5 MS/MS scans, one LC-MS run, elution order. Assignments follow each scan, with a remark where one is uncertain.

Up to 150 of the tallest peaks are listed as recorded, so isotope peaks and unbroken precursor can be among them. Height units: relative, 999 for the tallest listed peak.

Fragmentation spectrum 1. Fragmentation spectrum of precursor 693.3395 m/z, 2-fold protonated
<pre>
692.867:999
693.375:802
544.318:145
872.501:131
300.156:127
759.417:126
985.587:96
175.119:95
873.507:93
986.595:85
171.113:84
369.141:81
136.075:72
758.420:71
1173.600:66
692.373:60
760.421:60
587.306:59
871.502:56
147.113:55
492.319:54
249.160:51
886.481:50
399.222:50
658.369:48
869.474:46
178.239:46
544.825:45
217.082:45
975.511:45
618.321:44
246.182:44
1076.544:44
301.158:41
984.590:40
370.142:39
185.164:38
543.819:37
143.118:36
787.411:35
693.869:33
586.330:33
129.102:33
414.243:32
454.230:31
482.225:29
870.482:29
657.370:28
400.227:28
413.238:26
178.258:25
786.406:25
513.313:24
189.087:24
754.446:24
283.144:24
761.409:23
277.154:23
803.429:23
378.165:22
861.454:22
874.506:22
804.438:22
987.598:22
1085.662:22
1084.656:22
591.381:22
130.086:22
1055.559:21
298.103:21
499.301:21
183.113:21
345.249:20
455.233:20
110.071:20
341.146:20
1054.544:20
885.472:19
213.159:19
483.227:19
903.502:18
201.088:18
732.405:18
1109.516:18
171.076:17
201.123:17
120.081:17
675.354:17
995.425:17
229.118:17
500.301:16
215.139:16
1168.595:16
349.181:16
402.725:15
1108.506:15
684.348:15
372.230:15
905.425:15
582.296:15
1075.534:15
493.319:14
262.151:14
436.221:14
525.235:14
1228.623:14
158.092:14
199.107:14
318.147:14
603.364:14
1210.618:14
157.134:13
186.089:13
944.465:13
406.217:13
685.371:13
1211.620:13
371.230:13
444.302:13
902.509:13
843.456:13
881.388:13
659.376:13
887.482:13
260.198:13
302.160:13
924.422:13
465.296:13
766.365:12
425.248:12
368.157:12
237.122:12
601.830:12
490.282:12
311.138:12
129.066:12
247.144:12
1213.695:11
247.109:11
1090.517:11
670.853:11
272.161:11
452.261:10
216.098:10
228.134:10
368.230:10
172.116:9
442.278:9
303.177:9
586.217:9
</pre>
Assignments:
y1+ +K: 147.113
y2+ +V: 246.182
y3+ +V: 345.249
y4+ +F: 492.319
y5+ +V: 591.381
y6+ +Y: 754.446
y7+ +D: 869.474
y9+ +GQ: 1054.544
y10+ +N: 1168.595
b2+ +TD: 217.082
y1-H2O+: 129.102
y1-NH3+: 130.086
a2+: 189.087
immonium F: 120.081
immonium Y: 136.075
y4+ isotope: 493.319
y7+ isotope: 870.482
Suggested sequence: TDNGQDYVFVVK isolated at M+1
Match probability: 85%
Other candidates: TDN[Deamidated]GQDYVFVVK (confidence 5%)
Either deamidation, or the instrument picked a heavier isotope.
Molecular formula: C62H93N15O21; Theoretical neutral mass: 1383.6670 Da; Intensity explained: 9%; Observed mass: 1384.664 Da (M+1 peak); Residues the ladder does not order: T1-D2, G4-Q5

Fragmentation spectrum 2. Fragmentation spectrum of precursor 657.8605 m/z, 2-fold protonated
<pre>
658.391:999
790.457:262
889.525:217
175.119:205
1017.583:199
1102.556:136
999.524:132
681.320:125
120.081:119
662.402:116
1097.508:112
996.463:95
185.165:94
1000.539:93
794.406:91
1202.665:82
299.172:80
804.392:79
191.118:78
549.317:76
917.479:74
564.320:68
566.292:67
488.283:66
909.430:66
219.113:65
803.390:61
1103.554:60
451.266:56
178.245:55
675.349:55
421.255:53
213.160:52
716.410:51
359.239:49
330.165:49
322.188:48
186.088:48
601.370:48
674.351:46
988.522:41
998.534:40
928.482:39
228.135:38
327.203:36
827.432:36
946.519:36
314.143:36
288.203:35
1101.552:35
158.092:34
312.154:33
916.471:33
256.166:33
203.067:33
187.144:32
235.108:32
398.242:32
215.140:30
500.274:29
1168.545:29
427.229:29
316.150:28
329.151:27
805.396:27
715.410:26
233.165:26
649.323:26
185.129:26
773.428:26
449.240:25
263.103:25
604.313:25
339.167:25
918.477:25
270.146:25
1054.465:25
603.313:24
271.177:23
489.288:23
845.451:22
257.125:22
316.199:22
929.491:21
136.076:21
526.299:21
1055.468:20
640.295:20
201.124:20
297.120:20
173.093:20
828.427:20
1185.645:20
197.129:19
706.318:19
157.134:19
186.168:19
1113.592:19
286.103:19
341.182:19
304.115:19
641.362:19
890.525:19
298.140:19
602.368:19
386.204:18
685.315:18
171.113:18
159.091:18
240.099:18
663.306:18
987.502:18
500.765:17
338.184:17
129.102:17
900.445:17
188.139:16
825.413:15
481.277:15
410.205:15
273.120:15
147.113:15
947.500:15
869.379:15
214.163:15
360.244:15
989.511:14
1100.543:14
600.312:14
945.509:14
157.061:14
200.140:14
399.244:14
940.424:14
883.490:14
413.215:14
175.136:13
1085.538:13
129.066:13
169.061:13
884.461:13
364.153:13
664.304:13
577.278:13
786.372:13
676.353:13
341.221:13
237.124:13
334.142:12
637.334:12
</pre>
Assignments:
y1+ +R: 175.119
y2+ +L: 288.203
y5+ +GEE: 603.313
y6+ +A: 674.351
y7+ +E: 803.390
y8+ +L: 916.471
y9+ +A: 987.502
y10+ +N: 1101.552
b2+ +VI: 213.160
b3+ +N: 327.203
b4+ +A: 398.242
y1-NH3+: 158.092
y2-NH3+: 271.177
a2+: 185.165
a2+ isotope: 186.168
b2+ isotope: 214.163
b4+ isotope: 399.244
y5+ isotope: 604.313
y6+ isotope: 675.349
y6+ 2nd isotope: 676.353
y7+ isotope: 804.392
y7+ 2nd isotope: 805.396
y8+ isotope: 917.479
y8+ 2nd isotope: 918.477
y10+ isotope: 1102.556
y10+ 2nd isotope: 1103.554
Suggested sequence: VINALEAGEELR isolated at M+1
Match probability: 90%
Molecular formula: C56H96N16O20; Theoretical neutral mass: 1312.6987 Da; Intensity explained: 18%; Observed mass: 1313.706 Da (M+1 peak); Residues the ladder does not order: V1-I2, G8-E10

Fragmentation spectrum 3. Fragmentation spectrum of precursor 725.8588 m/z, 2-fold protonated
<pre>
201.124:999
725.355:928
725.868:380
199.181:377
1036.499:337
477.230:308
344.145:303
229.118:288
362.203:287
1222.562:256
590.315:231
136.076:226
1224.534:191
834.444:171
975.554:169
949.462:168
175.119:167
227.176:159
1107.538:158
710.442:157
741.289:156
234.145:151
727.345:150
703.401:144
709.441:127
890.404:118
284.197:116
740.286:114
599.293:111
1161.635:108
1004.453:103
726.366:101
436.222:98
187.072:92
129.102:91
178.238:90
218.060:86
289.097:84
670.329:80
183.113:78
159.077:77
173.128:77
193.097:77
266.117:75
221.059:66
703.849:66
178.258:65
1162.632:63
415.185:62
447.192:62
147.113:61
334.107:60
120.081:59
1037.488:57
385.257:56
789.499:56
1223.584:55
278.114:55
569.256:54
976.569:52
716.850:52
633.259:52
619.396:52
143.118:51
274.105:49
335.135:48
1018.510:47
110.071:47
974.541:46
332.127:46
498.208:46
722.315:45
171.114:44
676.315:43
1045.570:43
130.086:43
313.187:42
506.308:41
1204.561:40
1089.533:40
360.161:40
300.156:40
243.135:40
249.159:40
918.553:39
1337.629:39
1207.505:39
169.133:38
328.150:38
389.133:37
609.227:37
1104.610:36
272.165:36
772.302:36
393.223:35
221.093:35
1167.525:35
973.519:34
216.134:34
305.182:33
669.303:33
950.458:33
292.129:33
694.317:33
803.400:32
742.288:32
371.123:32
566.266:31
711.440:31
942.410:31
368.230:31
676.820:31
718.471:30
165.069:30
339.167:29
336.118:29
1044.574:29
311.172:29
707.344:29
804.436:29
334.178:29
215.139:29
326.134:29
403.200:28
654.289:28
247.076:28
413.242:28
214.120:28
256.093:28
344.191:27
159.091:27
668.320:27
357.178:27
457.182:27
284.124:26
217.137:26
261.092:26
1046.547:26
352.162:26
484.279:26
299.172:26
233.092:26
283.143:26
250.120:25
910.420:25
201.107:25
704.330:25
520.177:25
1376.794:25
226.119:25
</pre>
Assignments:
y1+ +R: 175.119
y3+ +FA: 393.223
y4+ +L: 506.308
y5+ +L: 619.396
y6+ +V: 718.471
y7+ +A: 789.499
y8+ +E: 918.553
y9+ +G: 975.554
y10+ +E: 1104.610
y11+ +G: 1161.635
b2+ +C[Carbamidomethyl]G: 218.060
b3+ +A: 289.097
b12+: 1204.561
parent-NH3++: 716.850
immonium F: 120.081
y11+ isotope: 1162.632
Suggested sequence: C[Carbamidomethyl]GAGEGEAVLLFAR isolated at M+1
Match probability: 90%
Molecular formula: C62H100N18O20S; Theoretical neutral mass: 1448.7082 Da; Intensity explained: 9%; Observed mass: 1449.703 Da (M+1 peak); Residues the ladder does not order: C1-G2

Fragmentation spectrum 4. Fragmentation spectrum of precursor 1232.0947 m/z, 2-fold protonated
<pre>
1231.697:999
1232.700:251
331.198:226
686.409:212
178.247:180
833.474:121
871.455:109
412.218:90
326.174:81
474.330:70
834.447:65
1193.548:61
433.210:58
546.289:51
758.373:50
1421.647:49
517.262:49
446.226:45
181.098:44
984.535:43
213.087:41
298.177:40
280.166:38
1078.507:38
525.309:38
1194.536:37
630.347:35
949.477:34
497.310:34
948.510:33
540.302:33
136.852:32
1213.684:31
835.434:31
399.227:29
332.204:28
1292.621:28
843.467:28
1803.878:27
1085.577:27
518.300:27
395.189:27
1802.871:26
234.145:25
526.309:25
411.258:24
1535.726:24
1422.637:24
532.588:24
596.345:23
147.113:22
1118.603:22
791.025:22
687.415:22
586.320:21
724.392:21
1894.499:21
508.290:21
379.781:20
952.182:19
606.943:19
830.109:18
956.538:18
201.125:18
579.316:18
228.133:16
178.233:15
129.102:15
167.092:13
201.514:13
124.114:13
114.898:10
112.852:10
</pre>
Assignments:
y1+ +K: 147.113
y2+ +S: 234.145
y3+ +P: 331.198
y4+ +D: 446.226
y5+ +A: 517.262
y6+ +I: 630.347
y8+ +GF: 834.447
y9+ +D: 949.477
y10+ +E: 1078.507
y11+ +D: 1193.548
y12+ +V: 1292.621
y13+ +E: 1421.647
b3+ +PTV: 298.177
b4+ +N: 412.218
b5+ +L: 525.309
b6+ +A: 596.345
y1-H2O+: 129.102
b2-H2O+: 181.098
b3-H2O+: 280.166
b4-NH3+: 395.189
b6-NH3+: 579.316
a5+: 497.310
int DGFI: 433.210
y3+ isotope: 332.204
b5+ isotope: 526.309
Suggested sequence: PTVNLAGM[Oxidation]QLEVDEDGFIADPSK isolated at M+1
Match probability: 99%
Molecular formula: C106H168N26O39S; Theoretical neutral mass: 2461.1683 Da; Intensity explained: 28%; Observed mass: 2462.175 Da (M+1 peak); Residues the ladder does not order: P1-V3, G7-L10, G16-F17

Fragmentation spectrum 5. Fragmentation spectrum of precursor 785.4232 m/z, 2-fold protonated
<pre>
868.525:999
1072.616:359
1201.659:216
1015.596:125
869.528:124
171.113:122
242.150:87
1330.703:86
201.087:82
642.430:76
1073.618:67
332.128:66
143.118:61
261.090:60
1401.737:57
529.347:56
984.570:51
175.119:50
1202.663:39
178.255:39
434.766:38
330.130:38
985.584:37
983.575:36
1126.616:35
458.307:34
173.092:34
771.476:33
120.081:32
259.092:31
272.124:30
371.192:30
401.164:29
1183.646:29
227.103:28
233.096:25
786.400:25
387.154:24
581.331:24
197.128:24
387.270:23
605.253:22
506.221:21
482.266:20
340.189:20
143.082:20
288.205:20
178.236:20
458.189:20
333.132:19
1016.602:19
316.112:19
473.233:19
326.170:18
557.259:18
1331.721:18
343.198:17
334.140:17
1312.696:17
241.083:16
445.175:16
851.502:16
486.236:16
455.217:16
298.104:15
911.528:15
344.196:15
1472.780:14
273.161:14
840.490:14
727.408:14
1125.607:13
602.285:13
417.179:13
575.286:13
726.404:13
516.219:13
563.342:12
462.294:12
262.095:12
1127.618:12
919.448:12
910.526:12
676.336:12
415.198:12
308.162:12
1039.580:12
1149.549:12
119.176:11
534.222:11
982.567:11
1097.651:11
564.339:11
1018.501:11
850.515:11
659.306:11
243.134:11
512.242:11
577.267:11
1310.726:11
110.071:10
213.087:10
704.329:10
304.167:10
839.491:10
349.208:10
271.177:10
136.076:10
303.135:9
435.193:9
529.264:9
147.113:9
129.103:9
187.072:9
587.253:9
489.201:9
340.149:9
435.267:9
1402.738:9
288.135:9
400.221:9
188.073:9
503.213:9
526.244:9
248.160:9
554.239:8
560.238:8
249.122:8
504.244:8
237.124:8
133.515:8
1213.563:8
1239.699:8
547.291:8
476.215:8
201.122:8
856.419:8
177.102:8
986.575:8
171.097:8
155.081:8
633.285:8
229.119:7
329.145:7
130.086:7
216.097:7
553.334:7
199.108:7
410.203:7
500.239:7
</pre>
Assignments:
y1+ +K: 147.113
y2+ +T: 248.160
y3+ +T: 349.208
y4+ +L: 462.294
y5+ +T: 563.342
y6+ +Y: 726.404
y7+ +L: 839.491
y8+ +A: 910.526
y10+ +SQ: 1125.607
b2+ +ME: 261.090
b3+ +A: 332.128
y1-H2O+: 129.103
y1-NH3+: 130.086
a2+: 233.096
immonium Y: 136.076
b2+ isotope: 262.095
b3+ isotope: 333.132
Suggested sequence: MEALSQALYTLTTK
Match probability: 80%
Other candidates: something unlisted (confidence 20%)
Observed mass: 1568.832 Da

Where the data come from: In terms of species, the sample is from Moorella thermoacetica ATCC 39073. Proteomics of the Moorella thermoacetica-CdS photosynthetic biohybrid system, aiming to clarify electron transport, CO2 fixation and energy production. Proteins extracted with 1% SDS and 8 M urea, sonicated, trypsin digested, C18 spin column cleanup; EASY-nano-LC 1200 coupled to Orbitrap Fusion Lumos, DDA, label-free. Conditions of this sample: strain: ATCC 39073. The protease used was trypsin. The peptide ions were fragmented by HCD; the mass spectrometer was Orbitrap Fusion Lumos.